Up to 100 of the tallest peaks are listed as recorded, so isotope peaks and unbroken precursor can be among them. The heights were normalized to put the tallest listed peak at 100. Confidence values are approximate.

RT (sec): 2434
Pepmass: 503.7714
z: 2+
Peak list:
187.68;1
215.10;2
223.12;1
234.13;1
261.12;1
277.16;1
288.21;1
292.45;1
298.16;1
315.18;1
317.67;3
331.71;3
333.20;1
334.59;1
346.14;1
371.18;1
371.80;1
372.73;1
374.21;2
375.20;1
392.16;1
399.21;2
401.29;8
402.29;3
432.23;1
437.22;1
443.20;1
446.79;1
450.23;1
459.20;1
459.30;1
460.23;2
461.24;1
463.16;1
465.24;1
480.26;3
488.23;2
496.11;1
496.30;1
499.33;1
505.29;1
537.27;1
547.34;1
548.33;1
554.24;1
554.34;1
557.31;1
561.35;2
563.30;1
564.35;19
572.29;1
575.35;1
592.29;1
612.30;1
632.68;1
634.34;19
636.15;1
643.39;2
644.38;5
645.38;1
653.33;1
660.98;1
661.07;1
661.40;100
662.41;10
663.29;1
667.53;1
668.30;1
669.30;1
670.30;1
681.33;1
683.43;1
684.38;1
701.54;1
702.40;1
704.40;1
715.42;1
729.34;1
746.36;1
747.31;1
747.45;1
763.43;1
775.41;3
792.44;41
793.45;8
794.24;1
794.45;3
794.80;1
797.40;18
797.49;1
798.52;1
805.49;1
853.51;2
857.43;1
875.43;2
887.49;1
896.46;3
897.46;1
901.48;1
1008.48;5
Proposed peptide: DVMPYLIR
Assignment confidence: almost certain, 99%
Alternative assignments: none
Mods: none | Molecular formula: C46H75N11O12S | Calculated monoisotopic mass: 1005.5317 Da | Share of listed intensity explained: 62% | Cleavages seen: 4 of 7 | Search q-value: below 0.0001 | Measured neutral mass: 1005.528 Da | Order not shown by the fragments: D1-V2, L6-R8
Assigned peaks: 215.10 b2; 261.12 int(PY); 277.16 int(YL); 392.16 int(MPY); 401.29 y3; 402.29 y3 M+1; 443.20 b4; 564.35 y4; 644.38 y5-NH3; 661.40 y5; 662.41 y5 M+1; 775.41 y6-NH3; 792.44 y6; 793.45 y6 M+1; 794.45 y6 M+2

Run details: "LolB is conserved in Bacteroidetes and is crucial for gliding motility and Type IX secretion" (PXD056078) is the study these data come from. The sample is from Flavobacterium johnsoniae. enzyme=trypsin. Acquisition was done on timsTOF Pro.